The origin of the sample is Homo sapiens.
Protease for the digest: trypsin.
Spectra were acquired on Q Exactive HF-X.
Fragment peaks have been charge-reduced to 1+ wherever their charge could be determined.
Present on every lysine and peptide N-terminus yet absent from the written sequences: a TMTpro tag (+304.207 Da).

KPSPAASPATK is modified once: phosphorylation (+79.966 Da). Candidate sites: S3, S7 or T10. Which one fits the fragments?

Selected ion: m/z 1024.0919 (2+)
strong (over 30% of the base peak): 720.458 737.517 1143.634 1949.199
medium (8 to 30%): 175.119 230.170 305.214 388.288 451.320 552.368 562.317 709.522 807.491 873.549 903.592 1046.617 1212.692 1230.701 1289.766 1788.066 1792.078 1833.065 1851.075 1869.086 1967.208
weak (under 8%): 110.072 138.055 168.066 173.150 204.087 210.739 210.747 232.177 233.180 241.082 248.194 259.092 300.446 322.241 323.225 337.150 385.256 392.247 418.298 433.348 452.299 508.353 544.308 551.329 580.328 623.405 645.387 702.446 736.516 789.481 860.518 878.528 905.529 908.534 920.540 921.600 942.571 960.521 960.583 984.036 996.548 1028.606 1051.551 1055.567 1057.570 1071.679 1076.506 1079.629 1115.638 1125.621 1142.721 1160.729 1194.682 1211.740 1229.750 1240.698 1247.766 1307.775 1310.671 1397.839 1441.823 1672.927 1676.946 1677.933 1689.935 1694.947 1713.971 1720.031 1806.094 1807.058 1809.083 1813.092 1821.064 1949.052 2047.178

The modified residue is S3: KPS(+79.97)PAASPATK. The assignment to S3 agrees with y5 at 807.491, y6 at 878.528 and y8 at 1046.617, while the assignment to S7 does not. The observation of y4 at 720.458, y5 at 807.491 and y8 at 1046.617 is consistent with S3 and inconsistent with T10.

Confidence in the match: 99%
Interpreted peaks: 305.214 = tag ion, 451.320 = y1, 552.368 = y2, 623.405 = y3, 702.446 = y4-H2O, 709.522 = a1, 720.458 = y4, 737.517 = b1, 789.481 = y5-H2O, 807.491 = y5, 860.518 = y6-H2O, 878.528 = y6, 903.592 = b3-H3PO4, 1028.606 = y8-H2O, 1046.617 = y8, 1071.679 = b5-H3PO4, 1115.638 = y9-H3PO4, 1142.721 = b6-H3PO4, 1212.692 = y10-H3PO4, 1229.750 = b7-H3PO4, 1240.698 = b6, 1310.671 = y10, 1397.839 = b9-H3PO4, 2047.178 = prec